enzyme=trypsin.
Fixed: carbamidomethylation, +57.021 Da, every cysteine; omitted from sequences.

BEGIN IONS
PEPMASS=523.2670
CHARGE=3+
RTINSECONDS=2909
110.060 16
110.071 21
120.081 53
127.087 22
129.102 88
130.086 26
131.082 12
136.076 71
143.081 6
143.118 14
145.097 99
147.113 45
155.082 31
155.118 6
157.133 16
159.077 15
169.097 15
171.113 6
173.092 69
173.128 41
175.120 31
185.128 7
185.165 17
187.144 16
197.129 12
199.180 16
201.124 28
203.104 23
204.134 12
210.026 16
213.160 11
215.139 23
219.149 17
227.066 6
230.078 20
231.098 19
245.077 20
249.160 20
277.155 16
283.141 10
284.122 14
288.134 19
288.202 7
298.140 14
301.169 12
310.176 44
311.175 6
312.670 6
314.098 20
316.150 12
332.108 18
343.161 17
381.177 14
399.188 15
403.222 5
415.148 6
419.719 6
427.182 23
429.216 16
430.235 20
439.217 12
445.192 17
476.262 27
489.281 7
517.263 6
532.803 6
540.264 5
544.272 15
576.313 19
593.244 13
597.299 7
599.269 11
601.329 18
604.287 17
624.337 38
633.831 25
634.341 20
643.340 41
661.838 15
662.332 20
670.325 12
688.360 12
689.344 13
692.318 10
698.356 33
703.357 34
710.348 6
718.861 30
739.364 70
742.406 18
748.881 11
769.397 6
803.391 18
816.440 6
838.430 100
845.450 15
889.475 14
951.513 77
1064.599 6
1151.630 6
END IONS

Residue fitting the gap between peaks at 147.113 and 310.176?
With a residue mass of 163.063, tyrosine (Y) matches the gap of 163.063.

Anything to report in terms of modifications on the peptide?
None.

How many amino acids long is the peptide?
Its length is 14 residues.

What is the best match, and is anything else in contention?
1. ATEDSIIVDGKEYK (0.99)

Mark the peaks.
129.102 y1-H2O; 130.086 y1-NH3; 136.076 immonium Y; 145.097 a2; 147.113 y1; 155.082 b2-H2O; 173.092 b2; 173.128 internal SI-CO; 185.165 internal IV-CO; 201.124 internal SI; 203.104 internal TE-CO; 213.160 internal IV; 227.066 internal ED-H2O; 231.098 internal TE; 245.077 internal ED; 284.122 b3-H2O; 298.140 internal DSI-H2O; 310.176 y2; 312.670 y5++; 314.098 internal EDS-H2O; 316.150 internal DSI; 332.108 internal EDS; 419.719 y7++; 439.217 y3; 445.192 internal EDSI; 476.262 y8++; 517.263 precursor-H2O+++; 532.803 y9++; 576.313 y10++; 599.269 b6-H2O; 624.337 y5; 633.831 y11++; 689.344 y12-H2O++; 698.356 y12++; 739.364 y6; 748.881 y13++; 838.430 y7; 951.513 y8; 1064.599 y9; 1151.630 y10

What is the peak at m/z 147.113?
m/z 147.113 represents y1, namely the last residue (K), charge 1+.

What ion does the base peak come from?
The ion at m/z 838.430 is y7, corresponding to the last 7 residues (VDGKEYK), charge 1+.

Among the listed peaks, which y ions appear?
y1, y2, y3, y5, y6, y7, y8, y9, y10, y11, y12 and y13.

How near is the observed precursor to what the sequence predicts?
Compared with the calculated m/z (523.2665), the error amounts to +0.9 ppm.